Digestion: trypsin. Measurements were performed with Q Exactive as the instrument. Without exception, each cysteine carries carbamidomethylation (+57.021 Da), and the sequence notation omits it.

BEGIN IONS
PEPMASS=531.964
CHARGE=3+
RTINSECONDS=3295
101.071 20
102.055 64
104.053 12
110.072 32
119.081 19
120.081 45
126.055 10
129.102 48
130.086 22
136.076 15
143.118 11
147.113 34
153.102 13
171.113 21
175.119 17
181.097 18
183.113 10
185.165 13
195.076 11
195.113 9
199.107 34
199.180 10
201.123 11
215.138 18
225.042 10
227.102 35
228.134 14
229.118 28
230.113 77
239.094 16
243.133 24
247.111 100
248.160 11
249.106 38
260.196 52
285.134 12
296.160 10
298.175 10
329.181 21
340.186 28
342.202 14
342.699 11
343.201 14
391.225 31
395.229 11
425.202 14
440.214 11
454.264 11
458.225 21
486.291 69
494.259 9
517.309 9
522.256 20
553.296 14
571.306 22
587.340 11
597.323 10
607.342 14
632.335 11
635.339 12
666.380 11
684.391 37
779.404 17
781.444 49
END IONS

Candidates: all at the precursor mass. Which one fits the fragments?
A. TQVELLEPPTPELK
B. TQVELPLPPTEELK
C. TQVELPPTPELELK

Best fit: A
Matches among the b and y ions: 12 for A, 7 for B and 6 for C.

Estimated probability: 99%
Ions assigned:
101.071	immonium Q
102.055	immonium E
129.102	y1-H2O
130.086	y1-NH3
147.113	y1
230.113	b2
260.196	y2
296.160	int PPT
329.181	b3
340.186	int LEP
342.202	int VEL
342.699	y6++
391.225	y7++
425.202	int EPPT
440.214	b4-H2O
458.225	b4
486.291	y4
522.256	int PPTPE
553.296	b5-H2O
571.306	b5
587.340	y5
635.339	int PPTPEL
666.380	b6-H2O
684.391	b6
781.444	y7